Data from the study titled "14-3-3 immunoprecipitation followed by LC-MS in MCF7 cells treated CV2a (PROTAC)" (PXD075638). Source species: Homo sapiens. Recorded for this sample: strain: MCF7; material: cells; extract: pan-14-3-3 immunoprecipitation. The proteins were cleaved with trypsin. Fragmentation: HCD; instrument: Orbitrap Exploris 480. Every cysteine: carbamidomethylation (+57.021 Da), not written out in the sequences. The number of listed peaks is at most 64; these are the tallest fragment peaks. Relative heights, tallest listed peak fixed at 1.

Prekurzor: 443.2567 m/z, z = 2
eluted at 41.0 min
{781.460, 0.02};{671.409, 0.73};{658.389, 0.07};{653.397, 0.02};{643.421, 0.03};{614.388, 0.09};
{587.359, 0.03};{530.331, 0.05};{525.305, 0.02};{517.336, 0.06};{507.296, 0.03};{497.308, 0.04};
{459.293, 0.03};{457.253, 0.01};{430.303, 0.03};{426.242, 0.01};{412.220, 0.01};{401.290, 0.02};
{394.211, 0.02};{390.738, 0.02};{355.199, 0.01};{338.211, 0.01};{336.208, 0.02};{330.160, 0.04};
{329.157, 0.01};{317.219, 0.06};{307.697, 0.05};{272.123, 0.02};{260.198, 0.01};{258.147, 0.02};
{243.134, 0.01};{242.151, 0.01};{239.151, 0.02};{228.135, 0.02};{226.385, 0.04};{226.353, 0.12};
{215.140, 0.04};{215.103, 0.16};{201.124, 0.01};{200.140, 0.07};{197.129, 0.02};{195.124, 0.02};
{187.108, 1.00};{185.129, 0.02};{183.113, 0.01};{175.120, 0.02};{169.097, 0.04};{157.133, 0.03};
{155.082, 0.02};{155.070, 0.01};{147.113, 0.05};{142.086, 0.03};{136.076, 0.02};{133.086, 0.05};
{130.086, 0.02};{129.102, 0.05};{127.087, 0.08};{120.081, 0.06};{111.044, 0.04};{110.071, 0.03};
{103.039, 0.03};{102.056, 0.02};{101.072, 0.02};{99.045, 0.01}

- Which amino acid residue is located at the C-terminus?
  Lysine [K].

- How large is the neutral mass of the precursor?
  884.499 Da; that is (m/z − 1.00728) times 2.

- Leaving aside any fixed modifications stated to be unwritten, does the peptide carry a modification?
  No reportable modification.

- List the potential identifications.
  DVGPSLGLK, probability 99%

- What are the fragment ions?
  GP-28 internal: 127.087
y(1)-18: 129.102
y(1)-17: 130.086
y(1): 147.113
GP internal: 155.082
SL-18 internal: 183.113
a(2): 187.108
SL internal: 201.124
b(2): 215.103
SLG internal: 258.147
y(2): 260.198
b(3): 272.123
y(6)(2+): 307.697
y(3): 317.219
y(7)(2+): 336.208
GPSL internal: 355.199
y(4): 430.303
y(5): 517.336
y(6): 614.388
y(7)-18: 653.397
y(7): 671.409

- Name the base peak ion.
  m/z 187.108, ion a(2), the first 2 residues (DV), charge 1+, minus CO.

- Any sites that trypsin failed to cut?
  None present.